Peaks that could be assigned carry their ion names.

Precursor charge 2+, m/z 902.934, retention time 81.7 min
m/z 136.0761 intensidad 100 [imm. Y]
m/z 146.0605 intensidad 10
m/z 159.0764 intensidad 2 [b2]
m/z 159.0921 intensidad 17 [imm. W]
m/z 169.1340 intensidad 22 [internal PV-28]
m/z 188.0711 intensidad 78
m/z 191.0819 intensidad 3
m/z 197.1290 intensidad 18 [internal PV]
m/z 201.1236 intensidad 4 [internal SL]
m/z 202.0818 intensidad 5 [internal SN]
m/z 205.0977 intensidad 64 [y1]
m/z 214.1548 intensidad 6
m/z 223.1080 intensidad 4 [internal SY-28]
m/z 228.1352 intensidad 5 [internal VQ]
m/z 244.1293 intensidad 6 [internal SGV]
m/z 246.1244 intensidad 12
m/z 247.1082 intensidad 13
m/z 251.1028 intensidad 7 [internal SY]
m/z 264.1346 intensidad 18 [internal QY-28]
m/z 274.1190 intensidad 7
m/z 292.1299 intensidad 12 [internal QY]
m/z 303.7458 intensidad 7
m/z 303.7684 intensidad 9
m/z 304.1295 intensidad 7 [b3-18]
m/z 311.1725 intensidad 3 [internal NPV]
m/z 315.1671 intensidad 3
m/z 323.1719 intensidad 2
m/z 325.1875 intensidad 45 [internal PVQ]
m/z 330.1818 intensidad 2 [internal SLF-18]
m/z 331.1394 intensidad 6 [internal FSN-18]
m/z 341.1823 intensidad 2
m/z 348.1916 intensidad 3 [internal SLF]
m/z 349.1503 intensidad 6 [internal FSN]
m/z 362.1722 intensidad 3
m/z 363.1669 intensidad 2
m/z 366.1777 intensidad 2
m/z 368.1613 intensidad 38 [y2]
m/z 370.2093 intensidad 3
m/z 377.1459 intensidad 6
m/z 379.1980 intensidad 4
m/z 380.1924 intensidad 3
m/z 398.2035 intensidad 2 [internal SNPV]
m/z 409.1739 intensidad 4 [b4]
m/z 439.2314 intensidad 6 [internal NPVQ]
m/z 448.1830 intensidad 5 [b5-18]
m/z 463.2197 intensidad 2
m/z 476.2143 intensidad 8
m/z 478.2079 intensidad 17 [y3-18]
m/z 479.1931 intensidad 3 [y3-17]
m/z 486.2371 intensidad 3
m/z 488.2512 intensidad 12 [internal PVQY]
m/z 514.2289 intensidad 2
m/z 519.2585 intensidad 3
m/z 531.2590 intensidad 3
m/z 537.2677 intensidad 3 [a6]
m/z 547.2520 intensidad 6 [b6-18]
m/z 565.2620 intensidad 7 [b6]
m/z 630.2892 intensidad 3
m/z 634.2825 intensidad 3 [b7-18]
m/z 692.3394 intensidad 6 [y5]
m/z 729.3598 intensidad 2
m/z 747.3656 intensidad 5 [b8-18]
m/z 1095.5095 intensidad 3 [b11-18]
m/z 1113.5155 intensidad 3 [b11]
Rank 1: ASYSGVSLFSNPVQYW, probability 0.90
Mods: none
Formula: C85H117N19O25
Calculated monoisotopic mass: 1803.8468 Da
Explained intensity: 70%
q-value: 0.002
Measured neutral mass: 1803.853 Da
Cleavage: one end was not made by the enzyme

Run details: Biological source: Equus caballus. Sample details: material: dental pulp of cheek tooth; extract: guanidine hydrochloride extract. Proteins were cut into peptides with trypsin. For these measurements the instrument was Q Exactive HF.